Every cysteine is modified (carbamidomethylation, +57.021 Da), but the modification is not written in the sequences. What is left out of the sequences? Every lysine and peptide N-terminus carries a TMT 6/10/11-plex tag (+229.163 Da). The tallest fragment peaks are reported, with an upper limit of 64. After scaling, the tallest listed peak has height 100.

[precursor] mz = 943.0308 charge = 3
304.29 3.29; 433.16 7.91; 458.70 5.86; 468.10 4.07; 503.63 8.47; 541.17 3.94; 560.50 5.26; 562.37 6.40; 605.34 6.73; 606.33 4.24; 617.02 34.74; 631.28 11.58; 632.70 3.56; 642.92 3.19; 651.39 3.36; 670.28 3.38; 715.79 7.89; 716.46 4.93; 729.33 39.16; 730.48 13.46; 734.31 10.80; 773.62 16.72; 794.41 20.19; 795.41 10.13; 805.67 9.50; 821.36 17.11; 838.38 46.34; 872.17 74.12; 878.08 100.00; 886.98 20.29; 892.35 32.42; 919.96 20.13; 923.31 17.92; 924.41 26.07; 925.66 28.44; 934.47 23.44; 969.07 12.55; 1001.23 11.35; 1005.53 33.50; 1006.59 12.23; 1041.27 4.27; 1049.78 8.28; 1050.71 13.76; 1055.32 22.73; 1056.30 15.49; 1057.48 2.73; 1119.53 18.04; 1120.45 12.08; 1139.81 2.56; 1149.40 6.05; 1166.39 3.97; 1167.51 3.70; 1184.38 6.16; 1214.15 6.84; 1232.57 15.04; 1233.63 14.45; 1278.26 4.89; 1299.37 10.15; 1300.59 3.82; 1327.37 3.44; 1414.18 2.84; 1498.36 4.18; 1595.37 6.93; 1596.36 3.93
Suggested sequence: EMDESLANLS[+79.9663]EDEYYS[+79.9663]EEER
Probability correct: 0.85
Alternatives: EMDESLANLS[+79.9663]EDEYY[+79.9663]SEEER (0.10)
Positional isomers that this scan does not fully resolve.
Modifications: phosphorylation on S10 and phosphorylation on S16; Calculated mass: 2826.0707 Da; Explained intensity: 64%; Bonds covered: 15 of 19; Organism: Homo sapiens; Residues whose order the peaks leave open: E1-D3, S10-E11, E19-R20
Peak labels for the leading candidate: 304.29 y2 | 433.16 y3 | 562.37 y4 | 605.34 b3 | 617.02 b9^2 | 631.28 y5-98 | 651.39 b10-98^2 | 715.79 b11-98^2 | 729.33 y5 | 730.48 y5 isotope | 734.31 b4 | 773.62 b12-98^2 | 794.41 y6-98 | 795.41 y6-98 isotope | 821.36 b5 | 878.08 b13-18^2 | 886.98 b13^2 | 892.35 y6 | 934.47 b6 | 1001.23 b15-98^2 | 1005.53 b7 | 1006.59 b7 isotope | 1049.78 b15^2 | 1055.32 y7 | 1056.30 y7 isotope | 1119.53 b8 | 1120.45 b8 isotope | 1166.39 y8-18 | 1167.51 y8-18 isotope | 1184.38 y8 | 1232.57 b9 | 1233.63 b9 isotope | 1278.26 b19-98^2 | 1299.37 y9 | 1595.37 y11 | 1596.36 y11 isotope

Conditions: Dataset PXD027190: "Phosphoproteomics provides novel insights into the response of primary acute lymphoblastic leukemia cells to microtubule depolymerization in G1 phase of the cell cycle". Taxon: Homo sapiens. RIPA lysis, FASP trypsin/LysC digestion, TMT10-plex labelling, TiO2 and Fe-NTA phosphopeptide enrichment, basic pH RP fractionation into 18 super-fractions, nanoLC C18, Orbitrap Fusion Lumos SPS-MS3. The sample: strain: ALL-5 primary acute lymphoblastic leukemia cells; material: cells (G1 phase, elutriated); health: acute lymphoblastic leukemia; medium: Iscove's Modified Dulbecco's Medium with supplements; extract: phosphopeptide enriched (TiO2 and Fe-NTA). Proteins were proteolysed with trypsin. Source instrument: Orbitrap Fusion Lumos. Low-resolution MS/MS; allow 0.5 m/z on fragment masses.